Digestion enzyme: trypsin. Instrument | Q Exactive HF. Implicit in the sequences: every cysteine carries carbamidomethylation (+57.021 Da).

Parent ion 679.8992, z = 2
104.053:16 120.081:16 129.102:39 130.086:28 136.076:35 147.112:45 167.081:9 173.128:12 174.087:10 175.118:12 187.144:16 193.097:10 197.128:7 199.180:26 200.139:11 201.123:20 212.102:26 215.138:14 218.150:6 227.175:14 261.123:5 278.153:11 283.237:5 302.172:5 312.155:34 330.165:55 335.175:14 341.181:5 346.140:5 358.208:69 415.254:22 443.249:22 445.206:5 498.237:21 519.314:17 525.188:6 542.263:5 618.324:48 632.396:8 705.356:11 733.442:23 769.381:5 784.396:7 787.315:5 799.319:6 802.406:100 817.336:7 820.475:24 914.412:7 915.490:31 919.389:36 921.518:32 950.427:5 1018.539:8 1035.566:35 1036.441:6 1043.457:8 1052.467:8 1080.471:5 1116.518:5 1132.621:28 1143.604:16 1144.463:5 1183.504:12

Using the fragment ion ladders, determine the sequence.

In neutral form, the 2+ precursor at m/z 679.8992 has a mass of 1357.784 Da.

Reading the y ions from the C-terminus, with water plus a proton (19.018) as the start:
y1 147.112: +128.094 = K
y2 218.150: +71.038 = A
y? 519.314: +301.164 = a gap, not read here
y? 632.396: +113.082 = L/I
y? 733.442: +101.046 = T
y? 820.475: +87.033 = S
y? 921.518: +101.043 = T
y? 1035.566: +114.048 = N
y? 1132.621: +97.055 = P
Difference between MH+ and the last y ion: 226.17 = possibly L/I + L/I

What the steps support is (226.17 Da)PNTSTL(301.164 Da)AK; they leave the rest open. L = Leu or Ile.

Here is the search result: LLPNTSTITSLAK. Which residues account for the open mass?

LL weighs 226.168, for the gap of 226.17.
TSL weighs 301.164, for the gap of 301.164.
Peptide mass: 1357.782 Da (calculated).

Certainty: almost certain, 99%
Peak labels:
ion	m/z
y1-H2O	129.102
y1-NH3	130.086
y1	147.112
a2	199.180
y2-H2O	200.139
y2-NH3	201.123
y2	218.150
b2	227.175
STI internal	302.172
ITSL internal	415.254
y5	519.314
y6	632.396
y7	733.442
y8	820.475
y9	921.518
y10-NH3	1018.539
y10	1035.566
y11	1132.621
Another precursor seems to contribute: LTDILPSPYPNK (2+, m/z 679.37): b2 215.138, b3 330.165, y3 358.208, b4 443.249, y5 618.324, y6 705.356, y7 802.406, y8 915.490, y10 1143.604